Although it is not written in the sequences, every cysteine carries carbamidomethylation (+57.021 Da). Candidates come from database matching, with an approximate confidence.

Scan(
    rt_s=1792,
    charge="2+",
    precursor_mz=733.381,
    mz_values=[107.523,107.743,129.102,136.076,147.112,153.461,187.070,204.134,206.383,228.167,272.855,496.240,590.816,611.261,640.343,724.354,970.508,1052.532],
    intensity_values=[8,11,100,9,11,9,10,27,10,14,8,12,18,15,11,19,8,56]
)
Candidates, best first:
#1 ADVKGGTIIDYEGK [0.99]
Modifications: none; Molecular formula: C64H104N16O23; Theoretical neutral mass: 1464.7460 Da; Matched intensity: 83%; Bonds covered: 8 of 13; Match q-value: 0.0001; Protein's organism: Aspergillus brasiliensis; Observed mass: 1464.747 Da; Stretches of unproven order: A1-D2, G5-I8, Y11-E12
Assigned peaks:
y1-H2O 129.10
Imm-Y 136.08
y1 147.11
b2 187.07
y2 204.13
y4 496.24
y11++ 590.82
y5 611.26
y12++ 640.34
y6 724.35
b10 970.51
y10 1052.53

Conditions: Sample: Aspergillus brasiliensis CBS 101740. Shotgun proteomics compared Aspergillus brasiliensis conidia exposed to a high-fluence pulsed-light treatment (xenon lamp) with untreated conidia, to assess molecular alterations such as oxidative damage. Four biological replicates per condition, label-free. Experimental condition: strain: CBS 101740; material: conidia; treatment: untreated control; dose: 0 J/cm2. Peptides were generated by digestion with trypsin. Run on Q Exactive HF.